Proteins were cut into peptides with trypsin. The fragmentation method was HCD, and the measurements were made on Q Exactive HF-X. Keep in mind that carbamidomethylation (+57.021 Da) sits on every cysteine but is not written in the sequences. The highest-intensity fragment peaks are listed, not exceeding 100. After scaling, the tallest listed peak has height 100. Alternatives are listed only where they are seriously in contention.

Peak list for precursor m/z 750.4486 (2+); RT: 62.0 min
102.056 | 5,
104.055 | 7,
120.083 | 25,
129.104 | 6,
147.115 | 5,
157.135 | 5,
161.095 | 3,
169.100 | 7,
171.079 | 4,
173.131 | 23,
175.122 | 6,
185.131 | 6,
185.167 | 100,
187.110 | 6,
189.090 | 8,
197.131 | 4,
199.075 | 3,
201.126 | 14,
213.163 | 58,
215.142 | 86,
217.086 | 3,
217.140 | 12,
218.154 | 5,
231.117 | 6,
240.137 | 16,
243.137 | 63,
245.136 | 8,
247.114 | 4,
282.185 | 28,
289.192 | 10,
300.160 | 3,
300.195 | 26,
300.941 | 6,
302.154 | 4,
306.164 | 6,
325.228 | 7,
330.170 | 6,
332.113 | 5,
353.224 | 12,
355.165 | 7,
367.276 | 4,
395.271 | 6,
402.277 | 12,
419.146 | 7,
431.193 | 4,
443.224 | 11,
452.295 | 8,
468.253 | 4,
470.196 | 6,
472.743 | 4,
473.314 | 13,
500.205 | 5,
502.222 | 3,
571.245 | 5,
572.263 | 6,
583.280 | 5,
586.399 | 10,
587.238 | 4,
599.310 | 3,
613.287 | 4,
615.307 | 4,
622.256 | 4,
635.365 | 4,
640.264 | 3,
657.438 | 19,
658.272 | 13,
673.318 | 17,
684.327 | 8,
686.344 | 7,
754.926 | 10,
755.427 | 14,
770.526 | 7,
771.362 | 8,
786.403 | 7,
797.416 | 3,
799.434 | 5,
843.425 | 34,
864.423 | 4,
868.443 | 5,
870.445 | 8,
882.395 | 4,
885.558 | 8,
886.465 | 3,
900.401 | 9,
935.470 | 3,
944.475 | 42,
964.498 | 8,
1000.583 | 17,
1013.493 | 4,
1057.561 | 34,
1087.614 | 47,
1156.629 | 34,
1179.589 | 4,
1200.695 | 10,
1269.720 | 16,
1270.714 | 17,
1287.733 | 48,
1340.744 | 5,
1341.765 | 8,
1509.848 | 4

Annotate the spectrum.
[(147.115, "y1 +K"), (218.154, "y2 +A"), (289.192, "y3 +A"), (402.277, "y4 +L"), (473.314, "y5 +A"), (586.399, "y6 +L"), (657.438, "y7 +A"), (770.526, "y8 +I"), (885.558, "y9 +D"), (1000.583, "y10 +D"), (1087.614, "y11 +S"), (1200.695, "y12 +L"), (1287.733, "y13 +S"), (213.163, "b2 +IV"), (300.195, "b3 +S"), (129.104, "y1-H2O"), (201.126, "y2-NH3"), (1269.720, "y13-H2O"), (1270.714, "y13-NH3"), (635.365, "y13-H2O^2+"), (282.185, "b3-H2O"), (395.271, "b4-H2O"), (185.167, "a2"), (300.160, "internal DIA")]

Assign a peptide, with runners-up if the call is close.
1. IVSLSDDIALALAAK (high, 99%)

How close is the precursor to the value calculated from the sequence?
Against the calculated m/z of 750.4376, the error is +14.6 ppm.

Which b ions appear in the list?
b2 and b3.